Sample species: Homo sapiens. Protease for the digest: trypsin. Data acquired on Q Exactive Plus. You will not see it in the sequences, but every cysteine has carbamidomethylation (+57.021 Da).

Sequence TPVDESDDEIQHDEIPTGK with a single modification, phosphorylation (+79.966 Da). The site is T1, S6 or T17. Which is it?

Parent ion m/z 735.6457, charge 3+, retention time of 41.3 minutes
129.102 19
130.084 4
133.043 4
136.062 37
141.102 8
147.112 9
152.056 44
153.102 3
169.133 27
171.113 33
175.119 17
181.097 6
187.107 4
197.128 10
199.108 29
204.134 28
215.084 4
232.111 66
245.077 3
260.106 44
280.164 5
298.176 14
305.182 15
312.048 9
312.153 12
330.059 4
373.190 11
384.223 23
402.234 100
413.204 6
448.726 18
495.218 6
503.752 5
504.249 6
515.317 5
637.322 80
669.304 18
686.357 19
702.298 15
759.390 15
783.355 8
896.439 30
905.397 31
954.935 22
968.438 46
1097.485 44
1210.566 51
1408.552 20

The ion evidence from b(2)+ at 199.108, b(3)+ at 298.176 and b(4)+ at 413.204 matches a modified S6 and not a modification on T1. ion(s): y(4)+ at 402.234, y(8)++ at 448.726 and y(8)+ at 896.439 | fits: S6 | does not fit: T17. Modified at S6: TPVDES[Phospho]DDEIQHDEIPTGK.

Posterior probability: 99%
Ions assigned: 129.102: y(1)-H2O+ | 130.084: y(1)-NH3+ | 147.112: y(1)+ | 169.133: PV-CO internal | 171.113: a(2)+ | 181.097: b(2)-H2O+ | 187.107: y(2)-NH3+ | 197.128: PV internal | 199.108: b(2)+ | 204.134: y(2)+ | 245.077: DE internal | 280.164: b(3)-H2O+ | 298.176: b(3)+ | 305.182: y(3)+ | 312.153: PVD internal | 384.223: y(4)-H2O+ | 402.234: y(4)+ | 413.204: b(4)+ | 448.726: y(8)++ | 495.218: HDEI internal | 503.752: y(9)-H2O++ | 504.249: y(9)-H2O++ iso1 | 515.317: y(5)+ | 759.390: y(7)+ | 783.355: y(14)-H3PO4++ | 896.439: y(8)+ | 905.397: y(16)-H3PO4++